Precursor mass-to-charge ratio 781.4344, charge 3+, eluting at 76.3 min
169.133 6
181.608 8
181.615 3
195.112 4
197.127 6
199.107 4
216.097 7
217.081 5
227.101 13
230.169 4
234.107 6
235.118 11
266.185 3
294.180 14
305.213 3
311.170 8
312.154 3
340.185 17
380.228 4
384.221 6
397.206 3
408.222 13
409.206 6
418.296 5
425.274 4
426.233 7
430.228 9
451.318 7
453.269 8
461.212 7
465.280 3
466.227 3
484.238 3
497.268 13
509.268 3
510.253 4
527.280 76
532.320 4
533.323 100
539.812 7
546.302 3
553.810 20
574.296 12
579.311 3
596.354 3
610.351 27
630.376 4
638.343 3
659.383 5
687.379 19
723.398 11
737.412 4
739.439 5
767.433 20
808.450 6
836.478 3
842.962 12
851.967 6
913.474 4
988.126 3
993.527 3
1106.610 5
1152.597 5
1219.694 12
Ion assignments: 533.323 b2, 527.280 y5, 610.351 b8++, 553.810 b7++, 767.433 b4, 687.379 internal-PHPELL, 340.185 internal-PEL, 294.180 internal-PPV, 408.222 internal-PPVN, 497.268 b6++, 227.101 internal-PE, 1219.694 b8, 842.962 b13-H2O++, 574.296 internal-PHPEL, 723.398 b10++, 235.118 internal-PH, 430.228 y4, 311.170 internal-PVN, 453.269 internal-PELL, 461.212 internal-PHPE, 216.097 y2-H2O, 234.107 y2, 851.967 b13++, 808.450 b12++, 197.127 internal-PV, 169.133 internal-PV-CO, 384.221 b4++, 217.081 y2-NH3, 418.296 b1, 739.439 a4, 1106.610 b7, 510.253 y5-NH3, 195.112 internal-PP, 630.376 b3, 199.107 internal-PE-CO, 305.213 tag ion, 484.238 internal-PELGS, 993.527 b6, 397.206 internal-PELG, 509.268 y5-H2O
ID: (tmtpro)-LDPHPELLPELGSLPPVNT
Conf.: very high
Mods: a TMTpro tag on the N-terminus
Formula: C101[13C]7H173N23[15N]2O32
Monoisotopic mass: 2341.2854 Da
Precursor error: -1.7 ppm
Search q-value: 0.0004
Residues the ladder does not order: P5-E6, P9-E10, L11-G12, P16-V17, N18-T19

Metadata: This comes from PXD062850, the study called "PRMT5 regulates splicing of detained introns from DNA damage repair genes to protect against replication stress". The sample originates from Homo sapiens. The sample: material: Merkel cell carcinoma cells. The peptides come from proteins digested with trypsin. Tandem mass spectra were obtained on Orbitrap Eclipse by means of HCD fragmentation.